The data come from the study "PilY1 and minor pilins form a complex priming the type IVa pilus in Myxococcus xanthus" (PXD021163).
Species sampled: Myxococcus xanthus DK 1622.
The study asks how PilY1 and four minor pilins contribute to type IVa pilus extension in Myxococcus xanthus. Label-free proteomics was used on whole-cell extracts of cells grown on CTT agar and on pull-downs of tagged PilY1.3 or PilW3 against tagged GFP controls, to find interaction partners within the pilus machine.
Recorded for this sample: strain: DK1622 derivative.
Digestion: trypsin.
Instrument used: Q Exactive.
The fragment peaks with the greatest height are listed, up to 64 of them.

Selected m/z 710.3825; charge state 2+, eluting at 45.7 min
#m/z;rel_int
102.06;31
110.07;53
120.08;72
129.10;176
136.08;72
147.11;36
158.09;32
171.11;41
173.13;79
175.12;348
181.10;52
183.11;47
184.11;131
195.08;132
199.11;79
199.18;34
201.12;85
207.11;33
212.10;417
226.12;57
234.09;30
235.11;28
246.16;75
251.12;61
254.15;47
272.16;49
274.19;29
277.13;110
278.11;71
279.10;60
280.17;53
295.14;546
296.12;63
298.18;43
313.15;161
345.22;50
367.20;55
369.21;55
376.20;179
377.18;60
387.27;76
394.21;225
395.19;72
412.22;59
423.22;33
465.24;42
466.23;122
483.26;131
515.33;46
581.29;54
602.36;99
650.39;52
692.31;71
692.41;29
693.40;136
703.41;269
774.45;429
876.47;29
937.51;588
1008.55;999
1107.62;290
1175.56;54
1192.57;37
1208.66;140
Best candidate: NPTVAYATSAVAVR (firm, 99%)
Modifications: none | Chemical formula: C62H102N18O20 | Mass error: -0.9 ppm | Backbone bonds with an ion: 11 of 13 | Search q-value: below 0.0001 | Taxon: Myxococcus xanthus | Neutral mass: 1418.750 Da
Fragment ions: 136.08 -> imm. Y | 158.09 -> y1-17 | 171.11 -> VA internal | 173.13 -> TV-28 internal | 175.12 -> y1 | 181.10 -> PT-18 internal | 183.11 -> TV-18 internal | 184.11 -> a2 | 195.08 -> b2-17 | 199.11 -> PT internal | 201.12 -> TV internal | 207.11 -> AY-28 internal | 212.10 -> b2 | 235.11 -> AY internal | 254.15 -> TVA-18 internal | 272.16 -> TVA internal | 274.19 -> y2 | 280.17 -> PTV-18 internal | 295.14 -> b3-18 | 296.12 -> b3-17 | 298.18 -> PTV internal | 313.15 -> b3 | 345.22 -> y3 | 369.21 -> PTVA internal | 394.21 -> b4-18 | 395.19 -> b4-17 | 412.22 -> b4 | 465.24 -> b5-18 | 466.23 -> b5-17 | 483.26 -> b5 | 515.33 -> y5 | 602.36 -> y6 | 703.41 -> y7 | 774.45 -> y8 | 937.51 -> y9 | 1008.55 -> y10 | 1107.62 -> y11 | 1208.66 -> y12